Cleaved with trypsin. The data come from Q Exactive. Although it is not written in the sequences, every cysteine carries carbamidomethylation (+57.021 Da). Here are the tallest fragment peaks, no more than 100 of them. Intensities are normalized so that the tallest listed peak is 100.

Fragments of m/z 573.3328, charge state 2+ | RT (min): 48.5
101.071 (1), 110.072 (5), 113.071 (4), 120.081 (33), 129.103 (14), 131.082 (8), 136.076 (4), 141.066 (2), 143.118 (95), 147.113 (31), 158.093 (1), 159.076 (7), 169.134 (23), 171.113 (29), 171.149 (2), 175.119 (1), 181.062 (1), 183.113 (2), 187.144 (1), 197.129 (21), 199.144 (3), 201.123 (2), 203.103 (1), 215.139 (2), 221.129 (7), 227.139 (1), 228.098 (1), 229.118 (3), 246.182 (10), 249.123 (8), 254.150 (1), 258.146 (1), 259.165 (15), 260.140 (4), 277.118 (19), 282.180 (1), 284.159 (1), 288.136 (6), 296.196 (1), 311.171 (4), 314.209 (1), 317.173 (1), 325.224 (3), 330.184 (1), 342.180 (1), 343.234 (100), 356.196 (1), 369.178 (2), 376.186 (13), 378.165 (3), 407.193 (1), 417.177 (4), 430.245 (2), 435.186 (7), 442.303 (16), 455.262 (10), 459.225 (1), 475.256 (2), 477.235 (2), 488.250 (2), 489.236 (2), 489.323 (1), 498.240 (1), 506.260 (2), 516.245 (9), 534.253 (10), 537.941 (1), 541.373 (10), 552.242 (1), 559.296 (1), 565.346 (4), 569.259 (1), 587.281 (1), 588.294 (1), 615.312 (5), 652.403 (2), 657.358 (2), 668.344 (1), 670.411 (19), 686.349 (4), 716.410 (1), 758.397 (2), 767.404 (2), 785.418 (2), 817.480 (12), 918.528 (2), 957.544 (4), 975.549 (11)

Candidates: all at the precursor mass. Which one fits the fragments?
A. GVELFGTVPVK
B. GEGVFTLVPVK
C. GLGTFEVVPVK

Best fit: C
Match counts for b and y ions: 4 for A, 4 for B and 10 for C.

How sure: 0.99
Ion assignments: immonium F (120.081), y1-H2O (129.103), int GT-CO (131.082), int GT-H2O (141.066), a2 (143.118), y1 (147.113), int GT (159.076), int VP-CO (169.134), b2 (171.113), int VV-CO (171.149), int VP (197.129), int VV (199.144), int EV-CO (201.123), int TF-CO (221.129), int EV (229.118), y2 (246.182), int TF (249.123), int FE (277.118), int VVP (296.196), b4-H2O (311.171), y3-H2O (325.224), y3 (343.234), int FEV (376.186), int TFE (378.165), int GTFE (435.186), y4 (442.303), int FEVV (475.256), int TFEV (477.235), y5 (541.373), b6-H2O (587.281), y6-H2O (652.403), y6 (670.411), b7-H2O (686.349), b8-H2O (785.418), y7 (817.480), y8 (918.528), y9-H2O (957.544), y9 (975.549)